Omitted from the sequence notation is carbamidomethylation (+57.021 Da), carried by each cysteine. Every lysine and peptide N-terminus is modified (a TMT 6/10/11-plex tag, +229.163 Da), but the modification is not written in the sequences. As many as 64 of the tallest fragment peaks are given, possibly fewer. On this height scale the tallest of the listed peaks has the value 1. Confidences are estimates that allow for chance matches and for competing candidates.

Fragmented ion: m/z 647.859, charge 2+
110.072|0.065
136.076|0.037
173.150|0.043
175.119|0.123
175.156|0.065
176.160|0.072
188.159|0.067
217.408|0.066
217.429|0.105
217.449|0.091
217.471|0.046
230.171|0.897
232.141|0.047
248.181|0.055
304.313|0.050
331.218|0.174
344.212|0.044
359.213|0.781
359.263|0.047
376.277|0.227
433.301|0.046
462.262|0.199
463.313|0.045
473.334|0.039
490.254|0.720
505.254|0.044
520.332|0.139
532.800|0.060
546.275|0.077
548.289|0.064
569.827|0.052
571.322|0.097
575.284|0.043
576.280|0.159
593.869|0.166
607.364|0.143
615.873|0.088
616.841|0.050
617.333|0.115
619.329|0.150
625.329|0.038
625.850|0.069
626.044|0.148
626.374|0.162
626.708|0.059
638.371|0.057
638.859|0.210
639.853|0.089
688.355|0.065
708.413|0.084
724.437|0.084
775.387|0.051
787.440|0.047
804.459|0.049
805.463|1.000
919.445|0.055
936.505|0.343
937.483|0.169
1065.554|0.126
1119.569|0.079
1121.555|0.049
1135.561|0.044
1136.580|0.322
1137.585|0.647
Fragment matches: 805.463 is y(6), 230.171 is intact tag, 359.213 is b(1), 490.254 is b(2), 936.505 is y(7), 376.277 is y(1), 638.859 is prec-H2O²⁺, 462.262 is a(2), 331.218 is a(1), 607.364 is y(4), 520.332 is y(3), 708.413 is y(5), 688.355 is b(4), 919.445 is b(7), 775.387 is b(5), 463.313 is y(2)
Possible sequences: {"EMPTSGSK": "near certain"}
Modifications: only the fixed ones; Calculated monoisotopic mass: 1293.7004 Da; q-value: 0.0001; Measured neutral mass: 1293.703 Da; Order not shown by the fragments: none

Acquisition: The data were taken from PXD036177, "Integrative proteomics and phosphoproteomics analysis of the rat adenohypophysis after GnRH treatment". Sample: Rattus norvegicus. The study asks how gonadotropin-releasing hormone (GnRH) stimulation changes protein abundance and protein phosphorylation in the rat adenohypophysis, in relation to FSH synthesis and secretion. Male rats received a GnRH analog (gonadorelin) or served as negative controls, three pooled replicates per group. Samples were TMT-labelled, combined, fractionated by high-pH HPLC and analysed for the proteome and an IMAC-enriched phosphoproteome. Sample details: material: adenohypophysis; multiplexed conditions: negative control and GnRH (gonadorelin) treated. The sample was digested using trypsin. Run on Q Exactive HF, fragmented with HCD.